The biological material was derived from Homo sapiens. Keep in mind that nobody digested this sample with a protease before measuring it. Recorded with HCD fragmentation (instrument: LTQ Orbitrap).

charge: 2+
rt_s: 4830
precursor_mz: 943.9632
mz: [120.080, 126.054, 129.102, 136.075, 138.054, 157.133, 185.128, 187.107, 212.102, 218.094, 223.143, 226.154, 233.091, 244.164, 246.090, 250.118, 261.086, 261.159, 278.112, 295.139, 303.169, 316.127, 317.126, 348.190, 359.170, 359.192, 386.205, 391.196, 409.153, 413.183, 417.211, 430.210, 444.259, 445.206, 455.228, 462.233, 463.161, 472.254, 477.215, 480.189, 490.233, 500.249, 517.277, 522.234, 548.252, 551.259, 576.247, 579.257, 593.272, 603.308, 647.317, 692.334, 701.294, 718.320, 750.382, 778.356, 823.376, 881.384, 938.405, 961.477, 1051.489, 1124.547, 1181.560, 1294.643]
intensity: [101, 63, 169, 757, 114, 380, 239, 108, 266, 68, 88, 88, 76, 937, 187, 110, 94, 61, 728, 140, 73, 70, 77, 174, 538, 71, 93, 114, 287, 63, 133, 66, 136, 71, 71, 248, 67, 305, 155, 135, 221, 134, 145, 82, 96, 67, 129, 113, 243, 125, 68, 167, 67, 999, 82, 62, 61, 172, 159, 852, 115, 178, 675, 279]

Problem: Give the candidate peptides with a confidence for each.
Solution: AIYNMIGYPNFIMDPK
Chance of being right: 0.99

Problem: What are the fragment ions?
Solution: 120.08 is imm F, 129.10 is y_1-H2O, 136.08 is imm Y, 157.13 is a_2, 185.13 is b_2, 212.10 is PN internal, 218.09 is NM-CO internal, 226.15 is y_2-H2O, 244.16 is y_2, 246.09 is NM internal, 250.12 is YN-CO internal, 261.16 is FI internal, 278.11 is YN internal, 348.19 is b_3, 359.17 is PNF internal, 359.19 is y_3, 391.20 is IYN internal, 409.15 is YNM internal, 445.21 is b_4-NH3, 462.23 is b_4, 472.25 is PNFI internal, 490.23 is y_4, 522.23 is IYNM internal, 576.25 is b_5-NH3, 593.27 is b_5, 718.32 is PNFIMD internal, 750.38 is y_6, 961.48 is y_8, 1124.55 is y_9, 1181.56 is y_10, 1294.64 is y_11

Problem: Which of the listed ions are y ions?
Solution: y2, y3, y4, y6, y8, y9, y10 and y11.